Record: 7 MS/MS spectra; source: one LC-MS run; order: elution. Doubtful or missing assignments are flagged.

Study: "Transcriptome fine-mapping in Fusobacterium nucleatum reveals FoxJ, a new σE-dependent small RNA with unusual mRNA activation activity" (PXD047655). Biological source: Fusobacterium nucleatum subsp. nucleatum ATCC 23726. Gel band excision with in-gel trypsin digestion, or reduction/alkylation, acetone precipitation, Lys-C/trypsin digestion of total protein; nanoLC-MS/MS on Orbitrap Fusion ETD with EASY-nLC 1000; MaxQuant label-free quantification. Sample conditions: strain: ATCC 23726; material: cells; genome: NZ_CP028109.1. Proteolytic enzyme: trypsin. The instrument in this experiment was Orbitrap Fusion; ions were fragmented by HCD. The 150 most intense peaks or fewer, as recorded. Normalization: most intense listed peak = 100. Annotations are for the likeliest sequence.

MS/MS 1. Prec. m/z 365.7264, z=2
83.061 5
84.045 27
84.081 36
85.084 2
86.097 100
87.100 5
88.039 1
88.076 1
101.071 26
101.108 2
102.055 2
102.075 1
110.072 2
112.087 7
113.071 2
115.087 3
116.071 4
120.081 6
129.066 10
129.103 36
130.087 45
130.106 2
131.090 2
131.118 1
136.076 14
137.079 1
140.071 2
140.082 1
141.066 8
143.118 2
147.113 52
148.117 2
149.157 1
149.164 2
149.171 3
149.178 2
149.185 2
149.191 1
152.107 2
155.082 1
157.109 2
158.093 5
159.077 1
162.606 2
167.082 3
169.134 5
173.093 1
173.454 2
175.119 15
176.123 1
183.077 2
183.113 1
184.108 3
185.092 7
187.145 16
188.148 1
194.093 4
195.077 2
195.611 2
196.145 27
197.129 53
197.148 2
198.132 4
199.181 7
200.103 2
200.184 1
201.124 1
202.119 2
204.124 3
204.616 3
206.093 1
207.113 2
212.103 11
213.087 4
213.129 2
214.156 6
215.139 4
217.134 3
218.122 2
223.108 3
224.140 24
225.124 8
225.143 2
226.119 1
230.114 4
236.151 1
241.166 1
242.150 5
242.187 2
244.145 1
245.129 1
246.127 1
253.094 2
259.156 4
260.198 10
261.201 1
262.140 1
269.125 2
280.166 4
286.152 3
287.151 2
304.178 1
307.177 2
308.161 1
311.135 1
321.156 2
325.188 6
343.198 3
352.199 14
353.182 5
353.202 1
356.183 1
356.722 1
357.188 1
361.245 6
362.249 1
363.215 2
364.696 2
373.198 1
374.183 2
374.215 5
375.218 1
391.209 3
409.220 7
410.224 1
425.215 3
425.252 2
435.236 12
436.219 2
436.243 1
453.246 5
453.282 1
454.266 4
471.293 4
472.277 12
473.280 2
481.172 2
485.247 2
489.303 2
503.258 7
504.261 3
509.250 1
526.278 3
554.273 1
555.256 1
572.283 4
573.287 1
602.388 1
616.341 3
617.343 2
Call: not identified

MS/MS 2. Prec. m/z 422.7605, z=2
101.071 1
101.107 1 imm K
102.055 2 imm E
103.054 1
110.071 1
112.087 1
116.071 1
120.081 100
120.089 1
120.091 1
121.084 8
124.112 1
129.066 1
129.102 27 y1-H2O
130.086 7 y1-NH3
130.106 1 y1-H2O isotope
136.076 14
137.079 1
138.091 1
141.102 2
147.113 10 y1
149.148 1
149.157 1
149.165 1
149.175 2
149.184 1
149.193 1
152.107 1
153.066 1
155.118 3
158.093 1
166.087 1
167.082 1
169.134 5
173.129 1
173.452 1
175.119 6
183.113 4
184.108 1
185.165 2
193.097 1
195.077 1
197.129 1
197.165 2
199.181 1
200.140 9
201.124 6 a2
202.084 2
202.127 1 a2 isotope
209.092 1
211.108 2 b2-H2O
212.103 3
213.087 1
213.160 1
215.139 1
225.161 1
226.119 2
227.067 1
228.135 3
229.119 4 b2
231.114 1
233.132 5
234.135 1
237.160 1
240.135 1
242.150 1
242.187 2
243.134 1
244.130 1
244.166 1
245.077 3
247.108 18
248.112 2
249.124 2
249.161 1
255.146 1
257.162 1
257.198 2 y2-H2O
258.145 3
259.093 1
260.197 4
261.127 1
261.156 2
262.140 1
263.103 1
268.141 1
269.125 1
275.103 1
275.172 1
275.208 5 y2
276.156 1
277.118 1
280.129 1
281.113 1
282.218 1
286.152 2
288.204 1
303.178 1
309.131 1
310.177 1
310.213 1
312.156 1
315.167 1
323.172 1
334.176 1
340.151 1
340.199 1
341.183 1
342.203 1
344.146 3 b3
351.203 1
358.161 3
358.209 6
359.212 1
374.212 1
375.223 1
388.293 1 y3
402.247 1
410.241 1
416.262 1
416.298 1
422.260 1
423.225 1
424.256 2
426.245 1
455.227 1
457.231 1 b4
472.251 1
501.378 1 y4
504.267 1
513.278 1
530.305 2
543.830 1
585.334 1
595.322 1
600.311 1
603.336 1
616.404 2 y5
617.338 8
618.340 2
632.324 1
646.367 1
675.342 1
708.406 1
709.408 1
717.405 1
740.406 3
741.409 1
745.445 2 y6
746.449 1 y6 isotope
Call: VEDLIKK, 70%; VEDIIKK, 10%
These differ only by I and L, which have the same mass.

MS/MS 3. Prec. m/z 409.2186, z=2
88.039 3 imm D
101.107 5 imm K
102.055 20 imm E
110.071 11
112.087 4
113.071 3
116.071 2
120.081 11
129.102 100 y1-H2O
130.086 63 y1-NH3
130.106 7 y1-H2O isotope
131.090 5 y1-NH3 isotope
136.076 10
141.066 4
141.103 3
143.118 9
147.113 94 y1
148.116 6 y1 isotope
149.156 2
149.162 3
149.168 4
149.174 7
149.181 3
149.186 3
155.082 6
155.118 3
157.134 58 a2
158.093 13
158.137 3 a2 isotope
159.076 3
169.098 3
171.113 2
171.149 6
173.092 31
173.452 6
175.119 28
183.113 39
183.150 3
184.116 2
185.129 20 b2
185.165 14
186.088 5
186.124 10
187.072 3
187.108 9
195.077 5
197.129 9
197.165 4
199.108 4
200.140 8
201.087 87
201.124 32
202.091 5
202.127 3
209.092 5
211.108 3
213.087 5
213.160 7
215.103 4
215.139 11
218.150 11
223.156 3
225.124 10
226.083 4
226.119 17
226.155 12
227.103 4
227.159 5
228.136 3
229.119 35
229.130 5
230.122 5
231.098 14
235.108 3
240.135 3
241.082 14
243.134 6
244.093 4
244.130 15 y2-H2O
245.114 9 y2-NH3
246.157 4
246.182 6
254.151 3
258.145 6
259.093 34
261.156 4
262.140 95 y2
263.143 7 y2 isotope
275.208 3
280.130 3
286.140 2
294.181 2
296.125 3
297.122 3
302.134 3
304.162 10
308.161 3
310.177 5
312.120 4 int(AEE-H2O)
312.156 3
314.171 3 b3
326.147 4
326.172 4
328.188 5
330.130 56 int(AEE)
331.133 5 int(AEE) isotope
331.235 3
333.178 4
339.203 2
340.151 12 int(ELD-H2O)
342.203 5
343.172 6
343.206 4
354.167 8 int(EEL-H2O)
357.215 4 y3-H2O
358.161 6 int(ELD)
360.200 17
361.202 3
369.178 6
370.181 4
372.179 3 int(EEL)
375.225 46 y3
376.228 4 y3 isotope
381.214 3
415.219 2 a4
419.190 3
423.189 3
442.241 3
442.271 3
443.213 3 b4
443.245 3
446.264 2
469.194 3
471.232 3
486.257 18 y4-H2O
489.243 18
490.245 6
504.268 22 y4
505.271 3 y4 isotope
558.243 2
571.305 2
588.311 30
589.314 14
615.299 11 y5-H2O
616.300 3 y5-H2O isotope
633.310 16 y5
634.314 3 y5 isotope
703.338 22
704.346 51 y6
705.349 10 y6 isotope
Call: IAEELDK, 98%
Modifications: none; Formula: C35H60N8O14; Intensity explained: 47%; Source protein: Lipoprotein (HMPREF0397_0988, D5RCQ3)

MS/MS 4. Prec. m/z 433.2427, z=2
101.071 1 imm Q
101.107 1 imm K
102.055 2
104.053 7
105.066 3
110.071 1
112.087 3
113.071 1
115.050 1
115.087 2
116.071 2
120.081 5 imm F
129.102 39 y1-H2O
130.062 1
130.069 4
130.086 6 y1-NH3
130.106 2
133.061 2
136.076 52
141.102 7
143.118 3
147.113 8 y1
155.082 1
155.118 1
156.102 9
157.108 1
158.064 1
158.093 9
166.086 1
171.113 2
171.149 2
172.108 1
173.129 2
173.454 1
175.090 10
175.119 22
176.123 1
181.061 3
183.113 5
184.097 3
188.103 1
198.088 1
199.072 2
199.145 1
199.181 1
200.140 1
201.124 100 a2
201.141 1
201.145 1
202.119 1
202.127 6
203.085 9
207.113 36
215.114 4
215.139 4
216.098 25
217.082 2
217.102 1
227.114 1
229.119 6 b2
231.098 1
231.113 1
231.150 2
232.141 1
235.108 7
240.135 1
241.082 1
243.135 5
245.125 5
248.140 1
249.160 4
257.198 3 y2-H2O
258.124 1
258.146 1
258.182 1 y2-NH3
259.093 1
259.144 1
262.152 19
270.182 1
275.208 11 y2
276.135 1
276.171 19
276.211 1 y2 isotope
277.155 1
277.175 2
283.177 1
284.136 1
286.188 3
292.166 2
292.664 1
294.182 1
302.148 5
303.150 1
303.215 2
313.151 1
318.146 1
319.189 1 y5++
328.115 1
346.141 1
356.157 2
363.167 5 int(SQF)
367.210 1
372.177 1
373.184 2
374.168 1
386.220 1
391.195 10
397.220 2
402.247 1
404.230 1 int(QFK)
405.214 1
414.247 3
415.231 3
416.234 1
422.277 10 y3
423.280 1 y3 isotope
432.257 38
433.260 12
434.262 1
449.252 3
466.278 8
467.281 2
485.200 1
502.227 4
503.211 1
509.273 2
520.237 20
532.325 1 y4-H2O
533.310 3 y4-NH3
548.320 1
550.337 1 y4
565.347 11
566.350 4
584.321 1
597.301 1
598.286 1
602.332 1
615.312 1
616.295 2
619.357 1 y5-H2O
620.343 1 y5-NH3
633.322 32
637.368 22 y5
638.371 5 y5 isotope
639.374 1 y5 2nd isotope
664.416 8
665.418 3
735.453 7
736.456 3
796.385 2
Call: DISQFKK, 80%
Further peaks fit a co-eluting peptide: MAVVYKR, 2+, precursor 433.75. Ions: y1 175.119, b2 203.085, y2 303.215, y3 466.278, y4 565.347, y5 664.416, y6 735.453

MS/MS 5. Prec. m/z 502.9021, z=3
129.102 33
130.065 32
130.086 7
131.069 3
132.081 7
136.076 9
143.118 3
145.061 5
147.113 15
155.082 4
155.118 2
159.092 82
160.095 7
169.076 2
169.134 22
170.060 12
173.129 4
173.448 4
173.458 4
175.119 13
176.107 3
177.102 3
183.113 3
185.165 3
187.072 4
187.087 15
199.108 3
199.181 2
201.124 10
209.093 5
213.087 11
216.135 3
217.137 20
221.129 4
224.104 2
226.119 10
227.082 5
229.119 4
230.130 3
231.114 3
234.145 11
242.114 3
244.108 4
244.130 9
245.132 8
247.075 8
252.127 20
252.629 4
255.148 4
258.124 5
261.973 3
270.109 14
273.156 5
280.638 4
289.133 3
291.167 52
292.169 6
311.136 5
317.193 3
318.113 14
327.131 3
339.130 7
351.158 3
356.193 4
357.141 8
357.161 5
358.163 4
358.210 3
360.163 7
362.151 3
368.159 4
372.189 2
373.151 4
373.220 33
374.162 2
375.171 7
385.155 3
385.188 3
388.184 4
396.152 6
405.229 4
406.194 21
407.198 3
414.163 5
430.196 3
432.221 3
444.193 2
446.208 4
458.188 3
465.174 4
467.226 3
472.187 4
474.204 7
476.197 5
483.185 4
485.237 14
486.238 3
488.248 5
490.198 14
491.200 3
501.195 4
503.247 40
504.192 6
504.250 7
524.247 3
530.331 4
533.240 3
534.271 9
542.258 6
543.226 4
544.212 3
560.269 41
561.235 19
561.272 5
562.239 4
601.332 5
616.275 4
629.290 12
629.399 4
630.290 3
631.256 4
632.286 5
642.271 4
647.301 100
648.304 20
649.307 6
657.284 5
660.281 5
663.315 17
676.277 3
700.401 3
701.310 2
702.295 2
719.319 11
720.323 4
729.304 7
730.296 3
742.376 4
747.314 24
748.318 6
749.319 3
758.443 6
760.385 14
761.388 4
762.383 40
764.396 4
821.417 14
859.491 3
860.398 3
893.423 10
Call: unknown

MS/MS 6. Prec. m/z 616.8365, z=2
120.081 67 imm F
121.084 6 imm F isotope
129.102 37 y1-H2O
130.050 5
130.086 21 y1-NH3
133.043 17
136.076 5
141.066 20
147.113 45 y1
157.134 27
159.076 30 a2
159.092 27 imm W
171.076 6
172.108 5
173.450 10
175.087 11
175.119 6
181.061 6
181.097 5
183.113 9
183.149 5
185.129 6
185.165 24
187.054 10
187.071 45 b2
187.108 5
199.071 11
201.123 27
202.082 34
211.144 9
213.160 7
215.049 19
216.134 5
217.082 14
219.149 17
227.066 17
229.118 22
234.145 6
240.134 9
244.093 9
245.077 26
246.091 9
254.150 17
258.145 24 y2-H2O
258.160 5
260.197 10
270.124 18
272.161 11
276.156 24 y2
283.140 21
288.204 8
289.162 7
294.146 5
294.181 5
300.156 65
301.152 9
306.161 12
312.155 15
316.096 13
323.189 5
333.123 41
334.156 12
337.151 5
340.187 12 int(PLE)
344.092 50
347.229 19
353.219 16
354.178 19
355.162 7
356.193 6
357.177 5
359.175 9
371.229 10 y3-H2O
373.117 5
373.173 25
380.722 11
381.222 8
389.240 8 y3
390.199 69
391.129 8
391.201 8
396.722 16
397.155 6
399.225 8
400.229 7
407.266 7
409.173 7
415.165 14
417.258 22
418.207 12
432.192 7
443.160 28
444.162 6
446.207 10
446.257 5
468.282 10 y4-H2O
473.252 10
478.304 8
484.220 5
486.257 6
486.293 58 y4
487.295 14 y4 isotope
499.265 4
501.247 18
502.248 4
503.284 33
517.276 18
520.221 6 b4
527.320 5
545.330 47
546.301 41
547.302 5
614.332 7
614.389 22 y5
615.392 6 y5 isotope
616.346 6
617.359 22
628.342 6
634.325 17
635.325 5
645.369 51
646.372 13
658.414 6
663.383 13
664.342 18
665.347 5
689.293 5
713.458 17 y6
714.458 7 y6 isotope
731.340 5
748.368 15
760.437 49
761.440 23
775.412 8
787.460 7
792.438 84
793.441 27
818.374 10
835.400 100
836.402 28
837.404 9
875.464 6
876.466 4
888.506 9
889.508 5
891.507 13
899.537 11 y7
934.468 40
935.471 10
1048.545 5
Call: GEFWVKPLEK, 90%
Modifications: none; Formula: C60H89N13O15; Intensity explained: 21%
Further peaks fit a co-eluting peptide: ADLVSNMINEK, 2+, precursor 617.31. Ions: b3 300.156, y3 390.199, b4 399.225, b5 486.257, y4 503.284, y5 634.325, b7 731.340, y6 748.368, y7 835.400, y8 934.468

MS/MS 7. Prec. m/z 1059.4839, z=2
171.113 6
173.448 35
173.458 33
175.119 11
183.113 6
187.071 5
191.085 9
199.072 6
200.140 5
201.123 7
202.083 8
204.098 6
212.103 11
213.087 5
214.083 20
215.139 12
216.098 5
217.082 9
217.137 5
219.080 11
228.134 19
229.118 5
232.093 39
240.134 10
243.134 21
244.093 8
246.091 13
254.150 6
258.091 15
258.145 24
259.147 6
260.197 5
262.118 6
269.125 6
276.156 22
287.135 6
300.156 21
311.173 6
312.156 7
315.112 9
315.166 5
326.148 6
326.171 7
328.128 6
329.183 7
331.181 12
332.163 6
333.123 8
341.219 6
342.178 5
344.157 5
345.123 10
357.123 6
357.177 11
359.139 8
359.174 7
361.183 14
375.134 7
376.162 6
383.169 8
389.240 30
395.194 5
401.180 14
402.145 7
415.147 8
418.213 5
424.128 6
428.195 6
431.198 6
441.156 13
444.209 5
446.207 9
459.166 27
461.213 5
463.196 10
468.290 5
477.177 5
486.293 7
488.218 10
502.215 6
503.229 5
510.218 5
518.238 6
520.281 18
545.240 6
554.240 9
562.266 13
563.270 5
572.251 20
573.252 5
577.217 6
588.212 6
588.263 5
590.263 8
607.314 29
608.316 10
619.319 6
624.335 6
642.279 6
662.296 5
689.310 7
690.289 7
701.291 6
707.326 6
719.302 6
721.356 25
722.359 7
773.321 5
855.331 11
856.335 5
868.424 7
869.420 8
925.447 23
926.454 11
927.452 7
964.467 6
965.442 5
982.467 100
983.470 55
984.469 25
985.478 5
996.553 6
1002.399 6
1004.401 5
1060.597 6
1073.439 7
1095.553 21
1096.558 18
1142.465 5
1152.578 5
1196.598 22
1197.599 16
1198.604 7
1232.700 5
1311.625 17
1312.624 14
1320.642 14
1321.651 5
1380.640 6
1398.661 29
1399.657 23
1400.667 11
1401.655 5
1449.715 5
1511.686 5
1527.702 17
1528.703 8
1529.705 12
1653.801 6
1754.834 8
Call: no peptide assigned
Part of the spectrum fits: SGSMGGLESDTIGGFNSMLEK, 2+, precursor 1058.98. Ions: b3 232.093, y2 276.156, y3 389.240, b6 477.177, y4 520.281, b7 590.263, y5 607.314, b8 719.302, y6 721.356, y7 868.424, y8 925.447, y9 982.467, y10 1095.553, y11 1196.598, y12 1311.625, y13 1398.661, y14 1527.702, y17 1754.834